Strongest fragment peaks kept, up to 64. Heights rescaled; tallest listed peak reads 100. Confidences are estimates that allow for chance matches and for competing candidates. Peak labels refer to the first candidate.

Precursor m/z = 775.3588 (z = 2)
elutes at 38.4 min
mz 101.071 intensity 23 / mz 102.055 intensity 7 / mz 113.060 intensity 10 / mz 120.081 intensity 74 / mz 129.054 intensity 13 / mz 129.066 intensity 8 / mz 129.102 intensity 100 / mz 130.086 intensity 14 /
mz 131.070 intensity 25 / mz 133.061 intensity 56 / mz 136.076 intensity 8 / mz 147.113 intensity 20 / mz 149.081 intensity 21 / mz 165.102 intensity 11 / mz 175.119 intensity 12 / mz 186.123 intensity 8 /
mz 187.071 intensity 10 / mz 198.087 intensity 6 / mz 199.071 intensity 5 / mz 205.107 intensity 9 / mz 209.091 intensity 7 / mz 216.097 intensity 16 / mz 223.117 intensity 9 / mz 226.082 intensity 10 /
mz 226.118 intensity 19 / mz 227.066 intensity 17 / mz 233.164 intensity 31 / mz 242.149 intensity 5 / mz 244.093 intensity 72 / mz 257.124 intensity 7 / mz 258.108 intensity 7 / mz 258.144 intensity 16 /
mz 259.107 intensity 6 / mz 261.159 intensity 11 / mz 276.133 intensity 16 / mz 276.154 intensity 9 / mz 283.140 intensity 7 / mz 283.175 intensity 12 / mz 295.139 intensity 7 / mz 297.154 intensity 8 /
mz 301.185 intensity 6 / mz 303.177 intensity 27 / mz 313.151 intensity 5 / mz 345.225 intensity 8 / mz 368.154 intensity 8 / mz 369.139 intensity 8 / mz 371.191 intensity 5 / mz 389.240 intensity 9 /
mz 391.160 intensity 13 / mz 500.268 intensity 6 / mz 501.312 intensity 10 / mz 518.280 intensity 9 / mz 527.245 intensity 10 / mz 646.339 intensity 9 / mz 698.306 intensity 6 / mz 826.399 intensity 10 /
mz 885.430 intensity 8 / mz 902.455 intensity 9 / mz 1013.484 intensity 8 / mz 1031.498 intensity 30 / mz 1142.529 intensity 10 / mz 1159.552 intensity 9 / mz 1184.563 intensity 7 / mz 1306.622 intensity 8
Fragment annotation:
m/z 147.113: y1 +K
m/z 276.154: y2 +E
m/z 389.240: y3 +L
m/z 518.280: y4 +E
m/z 646.339: y5 +Q
m/z 902.455: y7 +QQ
m/z 1031.498: y8 +E
m/z 1159.552: y9 +Q
m/z 1306.622: y10 +F
m/z 244.093: b2 +DQ
m/z 391.160: b3 +F
m/z 129.102: y1-H2O
m/z 130.086: y1-NH3
m/z 258.144: y2-H2O
m/z 500.268: y4-H2O
m/z 885.430: y7-NH3
m/z 1013.484: y8-H2O
m/z 1142.529: y9-NH3
m/z 226.082: b2-H2O
m/z 227.066: b2-NH3
m/z 216.097: a2
m/z 371.191: internal QEL
m/z 101.071: imm Q
m/z 102.055: imm E
m/z 120.081: imm F
Proposed peptides:
1. DQFQEQQQELEK (0.99)
Modified residues: none
Chemical formula: C65H100N18O26
Monoisotopic mass: 1548.7056 Da
Intensity explained: 52%
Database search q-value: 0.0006
Protein: Pericentrin (Pcnt, P48725)
Location: 2528-2539
Protein's organism: Mus musculus
Measured neutral mass: 1548.703 Da
Order taken from the database: D1-Q2

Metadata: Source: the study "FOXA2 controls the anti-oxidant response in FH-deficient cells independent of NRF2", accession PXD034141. The sample was prepared from Mus musculus. Recorded for this sample: strain: Fh1fl/fl cell line; material: cells; genotype: wild type (Fh1 floxed); time: 48 hours culture; extract: RIME immunoprecipitation, on-bead tryptic digest. Proteins were subjected to digestion with trypsin. MS2 spectra: HCD, acquired on Q Exactive HF.